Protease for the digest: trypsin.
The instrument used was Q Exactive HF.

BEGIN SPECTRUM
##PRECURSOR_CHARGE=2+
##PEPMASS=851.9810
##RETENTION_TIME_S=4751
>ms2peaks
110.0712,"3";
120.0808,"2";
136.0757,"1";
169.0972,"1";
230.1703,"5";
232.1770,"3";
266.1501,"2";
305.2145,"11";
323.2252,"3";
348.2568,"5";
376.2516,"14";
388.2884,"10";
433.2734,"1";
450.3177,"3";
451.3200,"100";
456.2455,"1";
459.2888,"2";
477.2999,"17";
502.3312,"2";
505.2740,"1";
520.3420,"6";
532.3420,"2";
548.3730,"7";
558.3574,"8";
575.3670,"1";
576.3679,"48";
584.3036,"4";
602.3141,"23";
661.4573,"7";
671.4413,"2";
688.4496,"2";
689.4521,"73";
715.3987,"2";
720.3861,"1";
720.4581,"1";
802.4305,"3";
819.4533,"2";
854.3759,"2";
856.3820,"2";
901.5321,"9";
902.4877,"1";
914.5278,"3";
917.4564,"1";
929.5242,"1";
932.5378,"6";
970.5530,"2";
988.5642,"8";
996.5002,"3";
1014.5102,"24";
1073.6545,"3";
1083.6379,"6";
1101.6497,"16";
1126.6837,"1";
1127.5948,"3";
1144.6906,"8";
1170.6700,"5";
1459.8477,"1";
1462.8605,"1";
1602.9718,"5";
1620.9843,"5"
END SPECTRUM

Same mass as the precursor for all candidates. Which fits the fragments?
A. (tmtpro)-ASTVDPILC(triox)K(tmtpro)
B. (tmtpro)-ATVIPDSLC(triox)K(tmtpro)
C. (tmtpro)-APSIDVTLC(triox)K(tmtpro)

B
Matching b and y ions: 6 for A, 14 for B and 6 for C.

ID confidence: probable, 90%
Explained peaks: {"451.3200": "y_1", "602.3141": "y_2", "715.3987": "y_3", "802.4305": "y_4", "917.4564": "y_5", "1014.5102": "y_6", "1127.5948": "y_7", "376.2516": "b_1", "477.2999": "b_2", "576.3679": "b_3", "689.4521": "b_4", "901.5321": "b_6", "988.5642": "b_7", "1101.6497": "b_8", "584.3036": "y_2-18", "996.5002": "y_6-18", "459.2888": "b_2-18", "558.3574": "b_3-18", "671.4413": "b_4-18", "970.5530": "b_7-18", "1083.6379": "b_8-18", "348.2568": "a_1", "548.3730": "a_3", "661.4573": "a_4", "1073.6545": "a_8", "305.2145": "intact tag"}